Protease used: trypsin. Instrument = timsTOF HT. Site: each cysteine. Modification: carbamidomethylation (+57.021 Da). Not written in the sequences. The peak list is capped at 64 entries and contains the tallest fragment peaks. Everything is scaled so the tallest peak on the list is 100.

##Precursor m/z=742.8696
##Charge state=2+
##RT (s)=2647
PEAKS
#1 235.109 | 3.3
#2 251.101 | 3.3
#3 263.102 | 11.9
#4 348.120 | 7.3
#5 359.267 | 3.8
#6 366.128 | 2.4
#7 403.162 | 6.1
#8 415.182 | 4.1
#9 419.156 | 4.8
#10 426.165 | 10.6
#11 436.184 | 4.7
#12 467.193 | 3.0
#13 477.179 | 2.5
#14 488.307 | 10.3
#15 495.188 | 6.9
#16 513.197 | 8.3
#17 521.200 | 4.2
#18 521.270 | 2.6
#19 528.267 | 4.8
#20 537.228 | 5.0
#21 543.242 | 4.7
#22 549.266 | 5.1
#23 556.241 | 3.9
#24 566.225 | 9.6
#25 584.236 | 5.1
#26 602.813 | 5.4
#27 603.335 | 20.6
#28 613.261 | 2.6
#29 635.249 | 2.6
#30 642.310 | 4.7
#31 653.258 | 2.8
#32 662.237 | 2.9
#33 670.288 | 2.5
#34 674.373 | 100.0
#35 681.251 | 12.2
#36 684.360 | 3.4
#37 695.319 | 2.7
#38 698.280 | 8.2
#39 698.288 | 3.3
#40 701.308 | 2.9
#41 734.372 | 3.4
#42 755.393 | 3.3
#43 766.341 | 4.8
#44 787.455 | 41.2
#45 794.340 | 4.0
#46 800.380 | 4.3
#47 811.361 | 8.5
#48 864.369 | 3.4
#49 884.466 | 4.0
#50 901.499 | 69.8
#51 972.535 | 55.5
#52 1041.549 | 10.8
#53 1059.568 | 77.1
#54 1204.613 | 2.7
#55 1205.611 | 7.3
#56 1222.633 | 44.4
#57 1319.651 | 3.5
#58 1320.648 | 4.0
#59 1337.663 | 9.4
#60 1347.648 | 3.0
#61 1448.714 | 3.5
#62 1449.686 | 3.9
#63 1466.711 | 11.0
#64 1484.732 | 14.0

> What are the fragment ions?
* 674.37 = y6
* 1059.57 = y10
* 901.50 = y8
* 972.54 = y9
* 1222.63 = y11
* 787.46 = y7
* 603.34 = y5
* 1484.73 = p
* 681.25 = b6-NH3
* 263.10 = b2
* 1041.55 = y10-H2O
* 426.17 = b3
* 488.31 = y4
* 566.23 = b5-H2O
* 1337.66 = y12
* 811.36 = b7
* 513.20 = b4
* 698.28 = b6
* 348.12 = int. DYS-H2O
* 1205.61 = y11-NH3
* 495.19 = b4-H2O
* 602.81 = y11-H2O²⁺
* 584.24 = b5
* 436.18 = int. YSAN
* 415.18 = int. ADEV
* 1320.65 = y12-H2O 13C
* 884.47 = y8-NH3
* 794.34 = b7-NH3
* 556.24 = a5
* 359.27 = y3
* 1319.65 = y12-H2O
* 251.10 = int. YS
* 235.11 = a2
* 1204.61 = y11-H2O
* 670.29 = a6
* 366.13 = int. DYS

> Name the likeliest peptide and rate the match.
* FDYSANIADEVIK 0.99